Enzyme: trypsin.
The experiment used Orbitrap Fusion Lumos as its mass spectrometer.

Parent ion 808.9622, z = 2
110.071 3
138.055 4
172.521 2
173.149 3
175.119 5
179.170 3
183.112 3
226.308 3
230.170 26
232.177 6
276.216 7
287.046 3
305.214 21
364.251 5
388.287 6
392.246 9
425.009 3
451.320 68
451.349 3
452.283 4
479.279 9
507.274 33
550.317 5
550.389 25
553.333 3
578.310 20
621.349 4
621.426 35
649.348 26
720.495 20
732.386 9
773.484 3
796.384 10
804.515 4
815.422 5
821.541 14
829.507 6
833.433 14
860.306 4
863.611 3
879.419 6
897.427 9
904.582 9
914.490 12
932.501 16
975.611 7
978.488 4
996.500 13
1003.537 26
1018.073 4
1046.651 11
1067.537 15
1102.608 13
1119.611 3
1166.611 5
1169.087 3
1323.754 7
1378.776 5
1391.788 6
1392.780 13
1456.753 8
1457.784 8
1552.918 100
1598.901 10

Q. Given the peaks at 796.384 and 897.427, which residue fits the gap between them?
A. Spacing 101.043 -> threonine (T), residue mass 101.048.

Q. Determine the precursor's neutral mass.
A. 1615.910 Da, from (m/z − 1.00728) × 2.

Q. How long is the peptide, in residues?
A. 10 amino acid residues.

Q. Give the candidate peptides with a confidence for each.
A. [TMTpro]-SDAAM[Oxidation]TVAVK[TMTpro] - 99%

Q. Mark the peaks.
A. 451.320 = y1; 550.389 = y2; 621.426 = y3; 720.495 = y4; 821.541 = y5; 392.246 = b1; 507.274 = b2; 578.310 = b3; 649.348 = b4; 796.384 = b5; 897.427 = b6; 996.500 = b7; 1067.537 = b8; 1166.611 = b9; 804.515 = y5-17; 904.582 = y6-64; 975.611 = y7-64; 1046.651 = y8-64; 732.386 = b5-64; 833.433 = b6-64; 879.419 = b6-18; 932.501 = b7-64; 978.488 = b7-18; 1003.537 = b8-64; 1102.608 = b9-64; 364.251 = a1; 479.279 = a2; 550.317 = a3; 621.349 = a4; 305.214 = whole tag

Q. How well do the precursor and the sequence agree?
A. Referenced to the computed m/z of 808.9623, the error is -0.1 ppm.

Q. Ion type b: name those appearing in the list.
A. b1, b2, b3, b4, b5, b6, b7, b8 and b9.